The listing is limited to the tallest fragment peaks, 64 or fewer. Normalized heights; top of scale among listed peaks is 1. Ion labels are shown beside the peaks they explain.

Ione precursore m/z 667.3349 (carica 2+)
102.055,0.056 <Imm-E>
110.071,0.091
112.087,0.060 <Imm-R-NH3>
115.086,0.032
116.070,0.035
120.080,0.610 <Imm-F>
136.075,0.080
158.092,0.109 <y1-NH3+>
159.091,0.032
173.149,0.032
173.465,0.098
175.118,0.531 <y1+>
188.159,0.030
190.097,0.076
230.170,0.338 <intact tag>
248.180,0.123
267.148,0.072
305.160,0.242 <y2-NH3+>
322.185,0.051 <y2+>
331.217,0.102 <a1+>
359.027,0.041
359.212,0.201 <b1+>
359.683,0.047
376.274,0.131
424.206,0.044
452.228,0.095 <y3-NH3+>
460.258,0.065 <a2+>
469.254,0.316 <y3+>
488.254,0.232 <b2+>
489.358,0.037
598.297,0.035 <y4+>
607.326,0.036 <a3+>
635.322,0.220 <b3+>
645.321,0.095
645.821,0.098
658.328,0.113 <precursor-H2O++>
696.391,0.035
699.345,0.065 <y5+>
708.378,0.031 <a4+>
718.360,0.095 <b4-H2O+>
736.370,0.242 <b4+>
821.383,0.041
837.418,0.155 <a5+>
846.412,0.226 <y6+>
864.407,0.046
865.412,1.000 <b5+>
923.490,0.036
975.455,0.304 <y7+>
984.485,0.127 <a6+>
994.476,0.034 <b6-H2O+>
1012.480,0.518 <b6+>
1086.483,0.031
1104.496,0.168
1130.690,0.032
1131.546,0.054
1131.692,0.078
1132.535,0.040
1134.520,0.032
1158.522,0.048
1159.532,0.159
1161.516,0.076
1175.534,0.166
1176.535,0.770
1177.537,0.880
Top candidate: [+229.1629]-EEFTEFFR, 0.99
Modified residues: a TMT 6/10/11-plex tag on the N-terminus | Monoisotopic mass: 1332.6553 Da | Bond coverage: 7 of 7 | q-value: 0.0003 | Protein match: Letm1 RBD domain-containing protein (CTHT_0073430, G0SHU7) | Residues: 292-299 | Measured neutral mass: 1332.655 Da | Order taken from the database: none

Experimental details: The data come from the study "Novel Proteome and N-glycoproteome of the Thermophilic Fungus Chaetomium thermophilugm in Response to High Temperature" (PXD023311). The material is from Thermochaetoides thermophila. Sample details: strain: CGMCC 3.17990; material: mycelium; medium: CCM medium; time: 3 days growth; temperature: 30, 50 and 55 °C mixed in one TMT set; fraction: 13. Protein cleavage by trypsin. Setup: Q Exactive Plus, HCD.